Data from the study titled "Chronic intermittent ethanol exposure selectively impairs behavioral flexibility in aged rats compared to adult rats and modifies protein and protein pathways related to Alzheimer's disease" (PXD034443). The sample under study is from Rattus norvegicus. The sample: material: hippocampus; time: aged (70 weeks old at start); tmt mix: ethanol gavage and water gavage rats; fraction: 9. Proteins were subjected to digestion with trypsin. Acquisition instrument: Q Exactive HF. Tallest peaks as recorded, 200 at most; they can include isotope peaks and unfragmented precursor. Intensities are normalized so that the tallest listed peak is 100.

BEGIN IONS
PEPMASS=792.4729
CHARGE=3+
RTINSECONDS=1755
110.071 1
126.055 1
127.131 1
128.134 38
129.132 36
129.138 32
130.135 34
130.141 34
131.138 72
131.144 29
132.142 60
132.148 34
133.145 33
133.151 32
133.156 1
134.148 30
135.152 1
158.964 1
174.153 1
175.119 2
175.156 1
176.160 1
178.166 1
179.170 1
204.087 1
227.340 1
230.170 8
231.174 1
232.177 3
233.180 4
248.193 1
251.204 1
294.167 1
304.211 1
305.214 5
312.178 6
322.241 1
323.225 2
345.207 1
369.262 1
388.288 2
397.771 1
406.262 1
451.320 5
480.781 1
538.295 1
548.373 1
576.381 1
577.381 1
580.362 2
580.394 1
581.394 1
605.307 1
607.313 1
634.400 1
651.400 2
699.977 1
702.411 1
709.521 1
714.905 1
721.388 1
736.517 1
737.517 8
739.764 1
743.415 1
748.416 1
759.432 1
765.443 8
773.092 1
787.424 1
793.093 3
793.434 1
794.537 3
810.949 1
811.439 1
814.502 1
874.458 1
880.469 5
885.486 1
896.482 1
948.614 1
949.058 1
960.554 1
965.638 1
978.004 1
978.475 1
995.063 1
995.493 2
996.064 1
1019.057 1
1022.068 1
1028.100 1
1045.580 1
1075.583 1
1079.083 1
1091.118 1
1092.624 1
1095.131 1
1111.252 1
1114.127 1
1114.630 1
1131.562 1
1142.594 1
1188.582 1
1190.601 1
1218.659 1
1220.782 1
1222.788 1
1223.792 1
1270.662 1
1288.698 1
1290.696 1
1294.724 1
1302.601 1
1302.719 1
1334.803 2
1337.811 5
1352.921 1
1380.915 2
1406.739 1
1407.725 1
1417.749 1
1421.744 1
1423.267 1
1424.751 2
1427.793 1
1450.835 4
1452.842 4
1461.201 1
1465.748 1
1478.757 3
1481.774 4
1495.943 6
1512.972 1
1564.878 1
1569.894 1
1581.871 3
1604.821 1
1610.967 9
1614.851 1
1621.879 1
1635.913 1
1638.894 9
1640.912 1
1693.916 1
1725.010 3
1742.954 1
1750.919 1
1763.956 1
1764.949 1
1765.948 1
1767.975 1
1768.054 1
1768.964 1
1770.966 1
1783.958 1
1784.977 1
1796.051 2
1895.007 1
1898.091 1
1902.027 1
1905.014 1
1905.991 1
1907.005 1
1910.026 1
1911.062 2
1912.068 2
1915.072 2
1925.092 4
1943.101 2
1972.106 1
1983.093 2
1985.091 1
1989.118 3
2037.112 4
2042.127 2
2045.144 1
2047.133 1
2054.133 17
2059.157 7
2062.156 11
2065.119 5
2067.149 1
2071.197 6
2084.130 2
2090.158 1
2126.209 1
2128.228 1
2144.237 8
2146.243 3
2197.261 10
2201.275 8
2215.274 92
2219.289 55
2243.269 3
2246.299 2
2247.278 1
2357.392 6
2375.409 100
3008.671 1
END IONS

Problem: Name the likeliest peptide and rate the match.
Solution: (+304.21)-K(+304.21)GPGK(+304.21)N(+0.98)DNAEK(+304.21)
Match probability: 0.99
Could also be: -

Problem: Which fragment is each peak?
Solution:
- reporter ion, 127.131
- reporter ion, 128.134
- reporter ion, 129.132
- reporter ion, 129.138
- reporter ion, 130.135
- reporter ion, 130.141
- reporter ion, 131.138
- reporter ion, 131.144
- reporter ion, 132.142
- reporter ion, 132.148
- reporter ion, 133.145
- reporter ion, 133.151
- reporter ion, 133.156
- reporter ion, 134.148
- reporter ion, 135.152
- cleaved tag, 305.214
- b1++, 369.262
- b2++, 397.771
- y1, 451.320
- y2, 580.362
- y3, 651.400
- a1, 709.521
- b1, 737.517
- y4-NH3, 748.416
- y4, 765.443
- b2, 794.537
- y10-H2O++, 810.949
- y10-NH3++, 811.439
- y5, 880.469
- b4, 948.614
- y6-NH3, 978.475
- y6, 995.493
- a5, 1352.921
- b5, 1380.915
- y7, 1427.793
- b6, 1495.943
- y9, 1581.871
- b7, 1610.967
- y10-NH3, 1621.879
- y10, 1638.894
- b8, 1725.010
- a9, 1768.054
- b9, 1796.051
- b10, 1925.092
- parent, 2375.409

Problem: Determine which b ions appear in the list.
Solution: b1, b2, b4, b5, b6, b7, b8, b9 and b10.

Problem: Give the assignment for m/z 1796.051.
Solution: Ion b9 is the peak at m/z 1796.051: the first 9 residues (KGPGKNDNA), charge 1+.

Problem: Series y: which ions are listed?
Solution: y1, y2, y3, y4, y5, y6, y7, y9 and y10.